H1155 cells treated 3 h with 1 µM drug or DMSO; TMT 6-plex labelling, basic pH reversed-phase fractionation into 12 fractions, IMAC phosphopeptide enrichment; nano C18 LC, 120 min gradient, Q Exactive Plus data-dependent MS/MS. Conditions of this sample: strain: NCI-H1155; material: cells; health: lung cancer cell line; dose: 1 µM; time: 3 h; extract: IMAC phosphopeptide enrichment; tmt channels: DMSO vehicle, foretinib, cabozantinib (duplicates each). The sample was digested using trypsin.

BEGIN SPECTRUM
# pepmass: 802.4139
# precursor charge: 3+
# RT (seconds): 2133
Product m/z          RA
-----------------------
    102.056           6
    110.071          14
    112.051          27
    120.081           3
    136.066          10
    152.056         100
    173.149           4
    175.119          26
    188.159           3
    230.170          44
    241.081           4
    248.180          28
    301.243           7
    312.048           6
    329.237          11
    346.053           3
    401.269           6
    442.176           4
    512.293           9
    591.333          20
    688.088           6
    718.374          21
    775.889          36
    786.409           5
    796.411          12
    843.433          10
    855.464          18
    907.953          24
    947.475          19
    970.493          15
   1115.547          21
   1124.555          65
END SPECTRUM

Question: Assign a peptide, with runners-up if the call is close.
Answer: (+229.16)-VFDENK(+229.16)EDDLTELSHR
Confidence in the match: confident
Alternatives: none close

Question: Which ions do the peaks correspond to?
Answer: 175.119 [y1]; 512.293 [y4]; 855.464 [y7]; 970.493 [y8]; 786.409 [y11^2]; 843.433 [y12^2]; 907.953 [y13^2]; 329.237 [b1]; 591.333 [b3]; 718.374 [b8^2]; 775.889 [b9^2]; 947.475 [b12^2]; 301.243 [a1]; 796.411 [prec-H2O^3]; 102.056 [E immonium]; 110.071 [H immonium]; 120.081 [F immonium]; 230.170 [tag ion]

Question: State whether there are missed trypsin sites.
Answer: It contains 1, located after K6.

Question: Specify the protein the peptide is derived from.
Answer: Protein diaphanous homolog 2 (DIAPH2, O60879), residues 379 to 394.

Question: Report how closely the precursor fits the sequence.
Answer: m/z (calc) = 802.4165; error = -3.2 ppm.